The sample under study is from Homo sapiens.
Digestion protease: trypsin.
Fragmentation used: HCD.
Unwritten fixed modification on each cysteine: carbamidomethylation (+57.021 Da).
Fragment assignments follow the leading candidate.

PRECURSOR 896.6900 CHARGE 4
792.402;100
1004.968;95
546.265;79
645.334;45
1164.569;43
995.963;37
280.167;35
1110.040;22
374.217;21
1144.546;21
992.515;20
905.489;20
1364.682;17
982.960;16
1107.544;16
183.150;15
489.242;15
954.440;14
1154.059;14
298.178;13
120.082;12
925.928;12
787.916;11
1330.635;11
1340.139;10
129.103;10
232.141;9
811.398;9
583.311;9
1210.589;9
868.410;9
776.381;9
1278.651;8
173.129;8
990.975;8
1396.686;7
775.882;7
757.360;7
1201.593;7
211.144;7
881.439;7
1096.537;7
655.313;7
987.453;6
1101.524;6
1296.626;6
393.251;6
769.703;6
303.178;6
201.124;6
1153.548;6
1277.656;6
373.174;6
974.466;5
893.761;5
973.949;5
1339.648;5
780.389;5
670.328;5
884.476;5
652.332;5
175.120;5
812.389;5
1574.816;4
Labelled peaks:
mz,ion
120.082,immonium F
173.129,VT-CO internal
175.120,y1
183.150,PI-CO internal
201.124,VT internal
211.144,PI internal
232.141,y2
280.167,PVT-H2O internal
298.178,PVT internal
303.178,y3
373.174,SIGD internal
374.217,y4
489.242,y5
546.265,y6
583.311,PISIGD internal
645.334,y7
775.882,b13(2+)
776.381,b13(2+) 13C
787.916,y16(2+)
792.402,y8
811.398,b14(2+)
868.410,b15(2+)
905.489,y9
925.928,b16(2+)
954.440,b17(2+)
992.515,y10
995.963,b18-H2O(2+)
1004.968,b18(2+)
1101.524,b20-NH3(2+)
1107.544,y11
1110.040,b20(2+)
1144.546,b21-H2O(2+)
1153.548,b21(2+)
1154.059,b21(2+) 13C
1164.569,y12
1201.593,b22-NH3(2+)
1277.656,y13
1278.651,y13 13C
1330.635,b25-H2O(2+)
1339.648,b25(2+)
1340.139,b25(2+) 13C
1364.682,y14
1574.816,y16
Proposed sequence: KPVTGMWDHLQEQANDGTPISIGDSIFVGDAAGR with an M+1 precursor
Certainty: 90%
Not ruled out: none found
PTMs: none
Calculated mass: 3581.7209 Da
Protein's organism: Homo sapiens
Neutral mass: 3582.731 Da (M+1 peak)